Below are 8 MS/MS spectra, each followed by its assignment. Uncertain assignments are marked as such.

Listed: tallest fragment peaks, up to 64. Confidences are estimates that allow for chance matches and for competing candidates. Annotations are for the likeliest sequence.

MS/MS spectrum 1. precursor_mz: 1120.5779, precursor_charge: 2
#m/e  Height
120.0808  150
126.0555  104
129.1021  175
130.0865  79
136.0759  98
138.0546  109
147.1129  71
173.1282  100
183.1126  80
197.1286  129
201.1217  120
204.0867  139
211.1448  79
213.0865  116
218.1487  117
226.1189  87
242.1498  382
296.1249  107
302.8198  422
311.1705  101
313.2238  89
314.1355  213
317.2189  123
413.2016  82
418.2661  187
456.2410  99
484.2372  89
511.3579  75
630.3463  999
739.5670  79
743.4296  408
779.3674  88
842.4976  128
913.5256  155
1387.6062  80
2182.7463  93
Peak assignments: y1 at 147.1129, y2 at 218.1487, y3 at 317.2189, y4 at 418.2661, y6 at 630.3463, y7 at 743.4296, y8 at 842.4976, b3 at 242.1498, y1-H2O at 129.1021, y1-NH3 at 130.0865, y2-NH3 at 201.1217, int LP at 211.1448, int PD at 213.0865, int PDT-H2O at 296.1249, int PDT at 314.1355, int PDTV at 413.2016, int PDTVA at 484.2372
First choice: AGLVGSLDAGDGEGQAVLPDTVAK 90%

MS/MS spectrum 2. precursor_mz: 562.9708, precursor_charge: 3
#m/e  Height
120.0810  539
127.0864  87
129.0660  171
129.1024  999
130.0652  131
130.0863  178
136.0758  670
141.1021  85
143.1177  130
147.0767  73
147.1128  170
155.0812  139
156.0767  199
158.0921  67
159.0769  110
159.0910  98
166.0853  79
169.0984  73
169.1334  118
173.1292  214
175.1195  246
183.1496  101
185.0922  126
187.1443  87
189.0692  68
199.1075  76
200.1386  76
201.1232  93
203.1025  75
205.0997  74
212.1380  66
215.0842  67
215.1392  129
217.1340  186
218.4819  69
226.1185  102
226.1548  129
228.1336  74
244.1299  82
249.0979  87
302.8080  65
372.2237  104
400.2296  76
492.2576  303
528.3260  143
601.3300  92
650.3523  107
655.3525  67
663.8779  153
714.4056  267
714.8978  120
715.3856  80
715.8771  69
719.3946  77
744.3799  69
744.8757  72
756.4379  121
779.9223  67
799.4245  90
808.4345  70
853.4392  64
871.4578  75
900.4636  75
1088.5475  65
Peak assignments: y1 at 147.1128, y4 at 372.2237, y5 at 528.3260, y7 at 756.4379, y8 at 871.4578, y12++ at 663.8779, y13++ at 714.4056, y14++ at 779.9223, y15++ at 808.4345, b2 at 129.0660, y1-H2O at 129.1024, y1-NH3 at 130.0863, y2-H2O at 200.1386, y2-NH3 at 201.1232, int PGA at 226.1185
First choice: AGMTTVVRDLDRPGAK 99%

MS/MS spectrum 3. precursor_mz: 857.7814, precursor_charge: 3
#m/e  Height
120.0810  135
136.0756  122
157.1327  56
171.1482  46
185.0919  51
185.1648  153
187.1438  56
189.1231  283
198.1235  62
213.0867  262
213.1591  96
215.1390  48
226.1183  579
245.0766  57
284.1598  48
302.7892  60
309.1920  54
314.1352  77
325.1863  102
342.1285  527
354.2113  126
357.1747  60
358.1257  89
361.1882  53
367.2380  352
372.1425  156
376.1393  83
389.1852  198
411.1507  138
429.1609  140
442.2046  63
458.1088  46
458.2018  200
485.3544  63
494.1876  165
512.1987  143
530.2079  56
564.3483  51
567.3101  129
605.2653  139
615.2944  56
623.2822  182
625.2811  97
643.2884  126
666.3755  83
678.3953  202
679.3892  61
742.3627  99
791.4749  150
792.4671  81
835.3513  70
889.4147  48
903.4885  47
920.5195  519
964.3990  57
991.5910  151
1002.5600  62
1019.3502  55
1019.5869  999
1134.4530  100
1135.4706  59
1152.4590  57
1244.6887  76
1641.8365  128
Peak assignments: y2 at 189.1231, b4 at 354.2113, b6 at 564.3483, b7 at 678.3953, b8 at 791.4749, b9 at 920.5195, b10 at 1019.5869, b12 at 1244.6887, b15 at 1641.8365, b9-NH3 at 903.4885, b10-NH3 at 1002.5600, a10 at 991.5910, int GPA at 226.1183, int PLN at 325.1863, int PDE at 342.1285, int NLE at 357.1747, int PDES at 429.1609, int PDEST at 530.2079, int PLNLE at 567.3101, int PQYSF at 623.2822, int PDESTL at 643.2884, int PLNLEV at 666.3755, imm. F at 120.0810, imm. Y at 136.0756
First choice: KGPAPLNLEVPQYSFPDESTLVIG 90%

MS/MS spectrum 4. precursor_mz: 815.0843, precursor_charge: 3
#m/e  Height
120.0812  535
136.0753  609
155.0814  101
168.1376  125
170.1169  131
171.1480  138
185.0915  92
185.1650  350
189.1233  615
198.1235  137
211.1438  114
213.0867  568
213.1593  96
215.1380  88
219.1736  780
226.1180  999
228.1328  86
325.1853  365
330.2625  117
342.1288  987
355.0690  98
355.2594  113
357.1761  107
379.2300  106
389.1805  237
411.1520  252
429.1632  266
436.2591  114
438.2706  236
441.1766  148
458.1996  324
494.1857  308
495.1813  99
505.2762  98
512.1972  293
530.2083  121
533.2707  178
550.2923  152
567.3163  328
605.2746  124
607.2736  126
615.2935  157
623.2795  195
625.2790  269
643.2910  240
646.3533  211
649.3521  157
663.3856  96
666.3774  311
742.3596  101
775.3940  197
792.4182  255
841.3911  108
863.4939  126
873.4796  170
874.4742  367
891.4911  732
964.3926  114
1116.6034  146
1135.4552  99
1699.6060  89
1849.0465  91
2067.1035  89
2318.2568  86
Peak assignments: y2 at 189.1233, b2 at 155.0814, b3 at 226.1180, b5 at 436.2591, b6 at 550.2923, b7 at 663.3856, b8 at 792.4182, b9 at 891.4911, b11 at 1116.6034, b6-NH3 at 533.2707, b7-NH3 at 646.3533, b8-NH3 at 775.3940, b9-H2O at 873.4796, b9-NH3 at 874.4742, a3 at 198.1235, a9 at 863.4939, int PLN at 325.1853, int PDE at 342.1288, int NLE at 357.1761, int PQY at 389.1805, int PDES at 429.1632, int PLNL at 438.2706, int PDEST at 530.2083, int PLNLE at 567.3163, int PQYSF at 623.2795, int PDESTL at 643.2910, int PLNLEV at 666.3774, imm. F at 120.0812, imm. Y at 136.0753
First choice: GPAPLNLEVPQYSFPDESTLVIG 90%

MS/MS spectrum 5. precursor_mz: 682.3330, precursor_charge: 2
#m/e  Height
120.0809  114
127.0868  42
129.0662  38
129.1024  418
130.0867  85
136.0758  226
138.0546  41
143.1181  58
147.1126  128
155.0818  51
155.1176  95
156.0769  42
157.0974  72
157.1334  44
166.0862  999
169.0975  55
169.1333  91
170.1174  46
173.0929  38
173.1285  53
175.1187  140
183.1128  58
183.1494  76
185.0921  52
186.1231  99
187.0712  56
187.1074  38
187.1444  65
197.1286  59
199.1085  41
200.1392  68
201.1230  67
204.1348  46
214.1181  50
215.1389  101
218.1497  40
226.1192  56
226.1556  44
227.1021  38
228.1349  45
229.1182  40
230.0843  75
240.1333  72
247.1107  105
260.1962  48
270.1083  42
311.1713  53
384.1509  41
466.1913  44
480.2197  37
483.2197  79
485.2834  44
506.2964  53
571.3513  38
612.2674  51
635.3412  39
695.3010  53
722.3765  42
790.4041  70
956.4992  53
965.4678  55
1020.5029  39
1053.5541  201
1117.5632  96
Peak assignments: y1 at 147.1126, y2 at 260.1962, y4 at 506.2964, y5 at 635.3412, y9 at 1020.5029, y10 at 1117.5632, b2 at 247.1107, y1-H2O at 129.1024, y1-NH3 at 130.0867, y9-CH4SO at 956.4992, y10-CH4SO at 1053.5541, b2-CH4SO at 183.1128
First choice: VM(+15.99)PGDNVEM(+15.99)VLK 90%

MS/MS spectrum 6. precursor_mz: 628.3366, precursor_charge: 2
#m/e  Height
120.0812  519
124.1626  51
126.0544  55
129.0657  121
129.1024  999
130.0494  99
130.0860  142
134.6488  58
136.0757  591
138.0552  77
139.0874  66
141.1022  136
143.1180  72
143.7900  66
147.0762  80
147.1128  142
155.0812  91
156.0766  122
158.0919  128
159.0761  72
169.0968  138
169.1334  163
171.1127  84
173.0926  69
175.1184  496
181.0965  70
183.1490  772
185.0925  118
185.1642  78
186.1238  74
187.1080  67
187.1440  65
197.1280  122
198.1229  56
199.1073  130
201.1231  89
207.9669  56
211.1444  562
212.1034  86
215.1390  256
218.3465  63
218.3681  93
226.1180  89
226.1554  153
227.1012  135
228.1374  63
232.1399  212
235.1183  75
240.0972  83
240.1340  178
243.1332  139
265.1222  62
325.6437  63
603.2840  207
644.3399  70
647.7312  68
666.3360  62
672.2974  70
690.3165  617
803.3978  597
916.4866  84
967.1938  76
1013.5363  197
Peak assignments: y1 at 175.1184, y6 at 603.2840, y7 at 690.3165, y8 at 803.3978, y9 at 916.4866, y10 at 1013.5363, b2 at 243.1332, y1-NH3 at 158.0919, y7-H2O at 672.2974, a2 at 215.1390
First choice: LEPIISGGGQER 99%

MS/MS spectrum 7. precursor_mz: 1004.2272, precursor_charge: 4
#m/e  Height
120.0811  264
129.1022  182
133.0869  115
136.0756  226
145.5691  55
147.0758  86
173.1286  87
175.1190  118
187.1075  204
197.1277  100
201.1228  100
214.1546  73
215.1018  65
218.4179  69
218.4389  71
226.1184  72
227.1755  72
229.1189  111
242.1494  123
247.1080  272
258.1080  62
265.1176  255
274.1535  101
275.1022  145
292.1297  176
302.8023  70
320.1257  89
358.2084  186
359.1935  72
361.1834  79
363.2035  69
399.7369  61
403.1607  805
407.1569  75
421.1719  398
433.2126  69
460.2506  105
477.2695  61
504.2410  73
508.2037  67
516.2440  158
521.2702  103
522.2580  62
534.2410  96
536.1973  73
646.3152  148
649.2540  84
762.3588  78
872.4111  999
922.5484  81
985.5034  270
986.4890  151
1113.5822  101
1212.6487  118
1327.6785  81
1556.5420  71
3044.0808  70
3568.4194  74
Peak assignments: y1 at 175.1190, y3 at 361.1834, y4 at 460.2506, y6 at 646.3152, y8 at 872.4111, y9 at 985.5034, y10 at 1113.5822, y11 at 1212.6487, y12 at 1327.6785, b3 at 421.1719, b6 at 762.3588, b2-H2O at 275.1022, b3-H2O at 403.1607, b4-H2O at 516.2440, a2 at 265.1176, int VT-CO at 173.1286, int DV-CO at 187.1075, int VT at 201.1228, int QL-CO at 214.1546, int DV at 215.1018, int LL at 227.1755, int LD at 229.1189, int QL at 242.1494, int EAG at 258.1080, int YQ at 292.1297, int DGF at 320.1257, imm. F at 120.0811, imm. Y at 136.0756
First choice: EYQLLDVTDDGFLSLM(+15.99)DEAGNTKDDVKLPEGEVGER 90%

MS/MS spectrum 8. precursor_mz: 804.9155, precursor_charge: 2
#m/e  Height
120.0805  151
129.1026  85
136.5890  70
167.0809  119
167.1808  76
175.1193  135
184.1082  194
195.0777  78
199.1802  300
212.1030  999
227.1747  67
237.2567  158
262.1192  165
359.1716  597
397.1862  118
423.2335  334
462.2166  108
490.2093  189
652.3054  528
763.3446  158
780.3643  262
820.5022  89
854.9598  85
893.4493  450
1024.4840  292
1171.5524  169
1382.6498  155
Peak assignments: y1 at 175.1193, y3 at 423.2335, y6 at 652.3054, y7 at 780.3643, y8 at 893.4493, y9 at 1024.4840, y10 at 1171.5524, y12 at 1382.6498, b2 at 227.1747, y7-NH3 at 763.3446, a2 at 199.1802, int PN-CO at 184.1082, int PN at 212.1030, int NF at 262.1192, int PNF at 359.1716, int PNFM at 490.2093, imm. F at 120.0805
First choice: IIPNFMLQGGDFTR 70%; else IIPNFMIQGGDFTR 25%

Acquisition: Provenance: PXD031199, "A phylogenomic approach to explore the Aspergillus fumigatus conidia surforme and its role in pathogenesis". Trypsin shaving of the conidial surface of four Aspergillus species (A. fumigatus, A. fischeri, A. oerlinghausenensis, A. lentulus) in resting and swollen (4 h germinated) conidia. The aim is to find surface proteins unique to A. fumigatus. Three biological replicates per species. Protease used: trypsin. Measurements were performed with Q Exactive HF as the instrument.